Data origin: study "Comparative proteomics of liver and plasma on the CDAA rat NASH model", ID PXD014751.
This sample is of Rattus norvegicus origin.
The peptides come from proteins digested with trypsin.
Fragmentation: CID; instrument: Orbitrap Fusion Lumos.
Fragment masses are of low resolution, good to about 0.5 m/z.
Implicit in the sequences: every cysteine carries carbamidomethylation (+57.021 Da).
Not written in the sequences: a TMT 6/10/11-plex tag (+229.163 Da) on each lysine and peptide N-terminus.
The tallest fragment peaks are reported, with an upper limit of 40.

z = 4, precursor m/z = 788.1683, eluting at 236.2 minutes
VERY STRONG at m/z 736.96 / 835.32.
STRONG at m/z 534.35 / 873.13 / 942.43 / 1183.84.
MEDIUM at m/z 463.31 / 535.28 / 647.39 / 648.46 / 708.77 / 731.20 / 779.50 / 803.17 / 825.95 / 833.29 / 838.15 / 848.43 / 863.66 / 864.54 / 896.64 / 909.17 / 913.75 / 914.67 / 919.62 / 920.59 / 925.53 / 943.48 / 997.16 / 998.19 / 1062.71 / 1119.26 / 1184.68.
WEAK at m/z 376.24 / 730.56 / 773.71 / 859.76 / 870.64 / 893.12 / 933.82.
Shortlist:
- YFTWDPTRFPQPLNMLEHLASK	99%
Elemental formula: C142[13C]8H223N33[15N]2O37S
Theoretical neutral mass: 3148.6574 Da
Error: -4.2 ppm
Bond coverage: 9 of 21
Stretches of unproven order: Y1-D5, P6-N14
Fragment ions: 376.24 y1, 463.31 y2, 534.35 y3, 535.28 y3 13C, 647.39 y4, 648.46 y4 13C, 736.96 y17^3, 825.95 b11-H2O^2, 835.32 b11^2 or b18^3, 873.13 b19^3, 896.64 b20^3 or y6-NH3, 942.43 b5, 943.48 b5 13C, 997.16 b14^2, 1062.71 b15^2, 1119.26 b16^2, 1183.84 b17^2